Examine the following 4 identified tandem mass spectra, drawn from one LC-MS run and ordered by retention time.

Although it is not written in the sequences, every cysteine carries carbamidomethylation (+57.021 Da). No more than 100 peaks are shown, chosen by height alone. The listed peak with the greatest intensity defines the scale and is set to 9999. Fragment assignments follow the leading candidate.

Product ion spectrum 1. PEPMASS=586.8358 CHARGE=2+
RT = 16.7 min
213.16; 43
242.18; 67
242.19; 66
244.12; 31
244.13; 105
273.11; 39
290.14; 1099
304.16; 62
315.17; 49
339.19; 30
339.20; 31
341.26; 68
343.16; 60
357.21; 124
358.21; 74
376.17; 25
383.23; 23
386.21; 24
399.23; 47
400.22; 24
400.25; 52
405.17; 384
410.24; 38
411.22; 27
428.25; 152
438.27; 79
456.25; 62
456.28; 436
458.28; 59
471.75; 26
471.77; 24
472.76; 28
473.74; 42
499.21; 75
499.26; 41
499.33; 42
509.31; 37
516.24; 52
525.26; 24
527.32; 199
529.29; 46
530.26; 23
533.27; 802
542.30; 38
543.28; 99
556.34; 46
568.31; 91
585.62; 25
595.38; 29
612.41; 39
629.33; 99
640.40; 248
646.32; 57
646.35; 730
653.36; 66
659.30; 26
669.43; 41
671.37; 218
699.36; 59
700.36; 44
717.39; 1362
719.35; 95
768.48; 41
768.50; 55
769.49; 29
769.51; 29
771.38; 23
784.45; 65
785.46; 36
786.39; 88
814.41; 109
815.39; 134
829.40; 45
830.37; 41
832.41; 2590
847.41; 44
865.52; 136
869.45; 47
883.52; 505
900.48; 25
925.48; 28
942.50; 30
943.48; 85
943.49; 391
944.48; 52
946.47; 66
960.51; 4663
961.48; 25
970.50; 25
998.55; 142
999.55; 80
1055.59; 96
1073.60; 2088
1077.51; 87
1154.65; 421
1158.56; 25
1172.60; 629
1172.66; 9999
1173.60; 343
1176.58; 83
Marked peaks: 290.14 (y2 +DR) | 405.17 (y3 +D) | 533.27 (y4 +K) | 646.35 (y5 +L) | 717.39 (y6 +A) | 832.41 (y7 +D) | 960.51 (y8 +K) | 1073.60 (y9 +L) | 213.16 (b2 +VL) | 341.26 (b3 +K) | 456.28 (b4 +D) | 527.32 (b5 +A) | 640.40 (b6 +L) | 768.50 (b7 +K) | 883.52 (b8 +D) | 998.55 (b9 +D) | 516.24 (y4-NH3) | 315.17 (y5-NH3++) | 814.41 (y7-H2O) | 815.39 (y7-NH3) | 942.50 (y8-H2O) | 943.49 (y8-NH3) | 471.75 (y8-H2O++) | 1055.59 (y9-H2O) | 438.27 (b4-H2O) | 865.52 (b8-H2O) | 499.33 (a5) | 612.41 (a6) | 1172.66 (precursor) | 242.18 (int LK) | 244.13 (int KD) | 357.21 (int LKD) | 428.25 (int LKDA) | 999.55 (b9 iso1)
Interpretation: VLKDALKDDR (prob. 99%)

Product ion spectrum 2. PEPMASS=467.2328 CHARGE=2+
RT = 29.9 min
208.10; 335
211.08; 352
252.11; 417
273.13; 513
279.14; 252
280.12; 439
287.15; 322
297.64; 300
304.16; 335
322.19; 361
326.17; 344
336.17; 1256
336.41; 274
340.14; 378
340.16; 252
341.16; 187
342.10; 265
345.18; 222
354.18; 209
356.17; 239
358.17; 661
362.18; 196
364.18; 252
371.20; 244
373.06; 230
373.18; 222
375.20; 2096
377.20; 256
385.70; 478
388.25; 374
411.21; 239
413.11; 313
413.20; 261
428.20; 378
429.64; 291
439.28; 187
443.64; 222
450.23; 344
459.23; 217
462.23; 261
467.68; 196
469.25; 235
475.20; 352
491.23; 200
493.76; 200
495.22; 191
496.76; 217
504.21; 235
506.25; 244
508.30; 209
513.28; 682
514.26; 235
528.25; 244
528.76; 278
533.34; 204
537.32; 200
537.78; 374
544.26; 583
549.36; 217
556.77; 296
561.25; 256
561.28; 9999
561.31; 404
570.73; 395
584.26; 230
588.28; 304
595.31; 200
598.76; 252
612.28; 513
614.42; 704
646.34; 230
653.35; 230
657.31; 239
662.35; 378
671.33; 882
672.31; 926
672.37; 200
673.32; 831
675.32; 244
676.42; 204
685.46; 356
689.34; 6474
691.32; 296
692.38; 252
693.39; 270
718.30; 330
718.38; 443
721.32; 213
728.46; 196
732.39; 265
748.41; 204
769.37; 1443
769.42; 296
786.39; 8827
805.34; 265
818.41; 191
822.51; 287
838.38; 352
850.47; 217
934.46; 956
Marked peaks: 304.16 (y2 +ER) | 375.20 (y3 +A) | 561.28 (y4 +W) | 689.34 (y5 +Q) | 345.18 (y5++) | 786.39 (y6 +P) | 373.18 (b3 +FPQ) | 358.17 (y3-NH3) | 671.33 (y5-H2O) | 672.31 (y5-NH3) | 336.17 (y5-H2O++) | 769.37 (y6-NH3) | 612.28 (int PQWAE) | 673.32 (y5-NH3 iso1)
Interpretation: FPQWAER (prob. 99%)

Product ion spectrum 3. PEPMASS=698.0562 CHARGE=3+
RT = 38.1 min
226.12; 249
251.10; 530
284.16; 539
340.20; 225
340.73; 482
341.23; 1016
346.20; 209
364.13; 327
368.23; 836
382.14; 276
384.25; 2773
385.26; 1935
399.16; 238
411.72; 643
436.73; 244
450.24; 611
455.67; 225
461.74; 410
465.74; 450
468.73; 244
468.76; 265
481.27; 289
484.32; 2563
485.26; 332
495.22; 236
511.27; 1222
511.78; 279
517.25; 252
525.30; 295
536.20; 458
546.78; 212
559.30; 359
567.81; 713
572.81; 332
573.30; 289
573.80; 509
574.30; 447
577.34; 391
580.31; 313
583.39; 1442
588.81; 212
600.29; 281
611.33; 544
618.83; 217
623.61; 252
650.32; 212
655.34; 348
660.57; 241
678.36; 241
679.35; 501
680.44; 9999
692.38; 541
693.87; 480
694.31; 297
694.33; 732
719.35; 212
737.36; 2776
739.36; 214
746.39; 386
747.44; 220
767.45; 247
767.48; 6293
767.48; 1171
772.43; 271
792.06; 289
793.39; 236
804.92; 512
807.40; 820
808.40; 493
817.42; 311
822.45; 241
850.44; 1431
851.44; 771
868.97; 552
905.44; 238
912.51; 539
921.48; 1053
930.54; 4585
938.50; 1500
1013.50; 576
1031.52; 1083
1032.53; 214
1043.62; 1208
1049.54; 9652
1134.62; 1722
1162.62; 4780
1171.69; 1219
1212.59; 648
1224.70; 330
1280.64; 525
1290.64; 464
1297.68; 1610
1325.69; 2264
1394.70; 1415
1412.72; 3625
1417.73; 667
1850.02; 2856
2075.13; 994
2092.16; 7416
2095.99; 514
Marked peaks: 484.32 (y4) | 583.39 (y5 +V) | 680.44 (y6 +P) | 767.48 (y7 +S) | 930.54 (y8 +Y) | 1043.62 (y9 +I) | 1171.69 (y10 +Q) | 868.97 (y15++) | 1850.02 (y16 +I) | 600.29 (b5) | 737.36 (b6 +H) | 850.44 (b7 +L) | 921.48 (b8 +A) | 1049.54 (b9 +Q) | 1162.62 (b10 +I) | 1325.69 (b11 +Y) | 1412.72 (b12 +S) | 804.92 (b14++ +PV) | 368.23 (y3-NH3) | 577.34 (y10-H2O++) | 1224.70 (y11-H2O) | 226.12 (b2-NH3) | 719.35 (b6-H2O) | 1031.52 (b9-H2O) | 572.81 (b10-H2O++) | 573.30 (b10-NH3++) | 1394.70 (b12-H2O) | 746.39 (b13-H2O++) | 822.45 (a7) | 1134.62 (a10) | 1297.68 (a11) | 692.38 (precursor-NH3+++) | 2092.16 (precursor) | 251.10 (int YS) | 450.24 (int HLAQ) | 495.22 (int IEDH) | 851.44 (b7 iso1) | 1032.53 (b9-H2O iso1)
Interpretation: NKIEDHLAQIYSPVVPLR (prob. 99%)

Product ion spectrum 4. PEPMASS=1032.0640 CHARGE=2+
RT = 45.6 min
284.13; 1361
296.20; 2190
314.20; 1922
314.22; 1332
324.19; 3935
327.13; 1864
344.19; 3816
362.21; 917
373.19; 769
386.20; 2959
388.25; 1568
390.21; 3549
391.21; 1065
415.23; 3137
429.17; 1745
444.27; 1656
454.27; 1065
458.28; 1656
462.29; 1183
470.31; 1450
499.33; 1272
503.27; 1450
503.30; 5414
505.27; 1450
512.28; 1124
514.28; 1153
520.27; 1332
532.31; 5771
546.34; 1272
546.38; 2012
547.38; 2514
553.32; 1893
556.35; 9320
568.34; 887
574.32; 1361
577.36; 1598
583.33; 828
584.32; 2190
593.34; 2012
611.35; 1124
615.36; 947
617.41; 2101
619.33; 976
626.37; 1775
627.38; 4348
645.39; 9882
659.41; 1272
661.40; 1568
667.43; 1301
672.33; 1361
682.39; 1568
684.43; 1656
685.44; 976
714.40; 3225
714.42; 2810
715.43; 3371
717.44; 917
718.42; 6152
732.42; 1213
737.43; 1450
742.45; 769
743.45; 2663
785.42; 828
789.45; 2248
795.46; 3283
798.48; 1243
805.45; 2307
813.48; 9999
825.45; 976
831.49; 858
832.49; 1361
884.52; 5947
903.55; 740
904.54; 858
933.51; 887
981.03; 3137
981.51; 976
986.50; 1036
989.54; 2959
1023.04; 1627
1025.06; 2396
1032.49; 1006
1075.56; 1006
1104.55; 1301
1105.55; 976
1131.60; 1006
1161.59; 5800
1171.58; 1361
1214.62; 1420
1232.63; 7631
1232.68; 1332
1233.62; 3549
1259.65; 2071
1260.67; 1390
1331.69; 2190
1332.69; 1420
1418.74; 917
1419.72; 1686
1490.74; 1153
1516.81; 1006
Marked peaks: 390.21 (y3 +NTR) | 503.30 (y4 +I) | 989.54 (y9) | 1104.55 (y10 +D) | 1161.59 (y11 +G) | 1232.63 (y12 +A) | 1331.69 (y13 +V) | 1418.74 (y14 +S) | 362.21 (b3 +FLT) | 645.39 (b6 +VLA) | 732.42 (b7 +S) | 831.49 (b8 +V) | 1131.60 (b12) | 1259.65 (b13 +Q) | 1214.62 (y12-H2O) | 344.19 (b3-H2O) | 556.35 (b5-H2O) | 627.38 (b6-H2O) | 714.42 (b7-H2O) | 813.48 (b8-H2O) | 884.52 (b9-H2O) | 1023.04 (precursor-H2O++) | 391.21 (y3 iso1) | 1105.55 (y10 iso1) | 1233.62 (y12 iso1) | 1332.69 (y13 iso1)
Interpretation: FLTVLASVAGDGQSTLINTR (prob. 98%)

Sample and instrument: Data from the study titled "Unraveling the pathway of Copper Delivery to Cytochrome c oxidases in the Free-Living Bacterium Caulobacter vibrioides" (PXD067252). Species: Caulobacter vibrioides NA1000. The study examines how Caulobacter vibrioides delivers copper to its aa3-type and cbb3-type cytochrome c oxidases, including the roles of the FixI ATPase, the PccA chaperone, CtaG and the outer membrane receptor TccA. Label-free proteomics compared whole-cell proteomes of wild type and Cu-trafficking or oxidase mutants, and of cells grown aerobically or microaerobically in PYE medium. Recorded for this sample: strain: NA1000; material: whole cells. Protease: trypsin. Analysis was carried out on timsTOF Pro.